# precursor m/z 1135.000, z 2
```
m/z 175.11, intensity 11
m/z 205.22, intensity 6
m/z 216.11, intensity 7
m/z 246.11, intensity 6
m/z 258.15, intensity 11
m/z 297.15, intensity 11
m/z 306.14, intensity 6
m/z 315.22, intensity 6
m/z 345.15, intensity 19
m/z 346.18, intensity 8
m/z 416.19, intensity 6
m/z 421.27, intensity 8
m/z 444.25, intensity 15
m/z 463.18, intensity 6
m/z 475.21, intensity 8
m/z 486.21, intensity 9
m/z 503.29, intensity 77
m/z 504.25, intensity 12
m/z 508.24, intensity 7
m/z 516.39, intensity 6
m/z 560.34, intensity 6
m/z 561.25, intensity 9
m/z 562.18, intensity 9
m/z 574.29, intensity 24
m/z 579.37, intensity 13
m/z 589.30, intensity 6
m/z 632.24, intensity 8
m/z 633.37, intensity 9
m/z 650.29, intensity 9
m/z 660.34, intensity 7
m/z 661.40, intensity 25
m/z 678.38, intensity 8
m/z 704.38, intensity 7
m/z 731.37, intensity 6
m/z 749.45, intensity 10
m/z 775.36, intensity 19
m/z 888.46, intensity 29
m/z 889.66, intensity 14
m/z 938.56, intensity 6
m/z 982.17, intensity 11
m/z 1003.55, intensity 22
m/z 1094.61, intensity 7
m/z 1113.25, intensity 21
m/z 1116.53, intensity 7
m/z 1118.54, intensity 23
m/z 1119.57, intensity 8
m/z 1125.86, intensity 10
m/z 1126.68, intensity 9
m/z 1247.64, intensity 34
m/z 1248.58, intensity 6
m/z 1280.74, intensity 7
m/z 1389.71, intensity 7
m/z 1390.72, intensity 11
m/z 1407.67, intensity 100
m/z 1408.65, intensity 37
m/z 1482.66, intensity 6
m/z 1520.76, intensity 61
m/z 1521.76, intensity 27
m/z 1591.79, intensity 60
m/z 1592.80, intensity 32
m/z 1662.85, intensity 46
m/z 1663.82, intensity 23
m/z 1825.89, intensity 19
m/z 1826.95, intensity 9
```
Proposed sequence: VSQEYAALC(+57.02)EDDLNSAPC(+57.02)AR - very strong
Chemical formula: C92H145N27O36S2 | Calculated monoisotopic mass: 2267.9787 Da | Explained intensity: 77% | Protein match: Paraflagellar rod component (Tb10.6k15.1510, Q38A81) | Protein positions: 111-130 | Measured neutral mass: 2267.985 Da
Annotated peaks:
```
m/z 175.11, intensity 11, id y1
m/z 205.22, intensity 6, id ?
m/z 216.11, intensity 7, id ?
m/z 246.11, intensity 6, id y2
m/z 258.15, intensity 11, id ?
m/z 297.15, intensity 11, id b3-H2O
m/z 306.14, intensity 6, id ?
m/z 315.22, intensity 6, id b3
m/z 345.15, intensity 19, id ?
m/z 346.18, intensity 8, id ?
m/z 416.19, intensity 6, id a4
m/z 421.27, intensity 8, id ?
m/z 444.25, intensity 15, id b4
m/z 463.18, intensity 6, id ?
m/z 475.21, intensity 8, id ?
m/z 486.21, intensity 9, id y4-NH3
m/z 503.29, intensity 77, id y4
m/z 504.25, intensity 12, id y4 iso1
m/z 508.24, intensity 7, id ?
m/z 516.39, intensity 6, id ?
m/z 560.34, intensity 6, id ?
m/z 561.25, intensity 9, id ?
m/z 562.18, intensity 9, id ?
m/z 574.29, intensity 24, id y5
m/z 579.37, intensity 13, id a5
m/z 589.30, intensity 6, id b5-H2O
m/z 632.24, intensity 8, id ?
m/z 633.37, intensity 9, id ?
m/z 650.29, intensity 9, id ?
m/z 660.34, intensity 7, id b6-H2O
m/z 661.40, intensity 25, id y6 or b6-NH3
m/z 678.38, intensity 8, id b6
m/z 704.38, intensity 7, id y12²⁺
m/z 731.37, intensity 6, id b7-H2O
m/z 749.45, intensity 10, id b7
m/z 775.36, intensity 19, id y7
m/z 888.46, intensity 29, id y8
m/z 889.66, intensity 14, id ?
m/z 938.56, intensity 6, id ?
m/z 982.17, intensity 11, id ?
m/z 1003.55, intensity 22, id y9
m/z 1094.61, intensity 7, id ?
m/z 1113.25, intensity 21, id ?
m/z 1116.53, intensity 7, id ?
m/z 1118.54, intensity 23, id y10
m/z 1119.57, intensity 8, id y10 iso1
m/z 1125.86, intensity 10, id precursor-H2O²⁺
m/z 1126.68, intensity 9, id ?
m/z 1247.64, intensity 34, id y11
m/z 1248.58, intensity 6, id ?
m/z 1280.74, intensity 7, id ?
m/z 1389.71, intensity 7, id y12-H2O
m/z 1390.72, intensity 11, id ?
m/z 1407.67, intensity 100, id y12
m/z 1408.65, intensity 37, id y12 iso1
m/z 1482.66, intensity 6, id ?
m/z 1520.76, intensity 61, id y13
m/z 1521.76, intensity 27, id y13 iso1
m/z 1591.79, intensity 60, id y14
m/z 1592.80, intensity 32, id y14 iso1
m/z 1662.85, intensity 46, id y15
m/z 1663.82, intensity 23, id y15 iso1
m/z 1825.89, intensity 19, id y16
m/z 1826.95, intensity 9, id y16 iso1
```

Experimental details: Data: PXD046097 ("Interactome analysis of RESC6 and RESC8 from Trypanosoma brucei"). The sample comes from Trypanosoma brucei. Enzymatic digestion was performed using trypsin. Run on Orbitrap Fusion Lumos, fragmented with HCD. Fragment masses are of low resolution, good to about 0.5 m/z.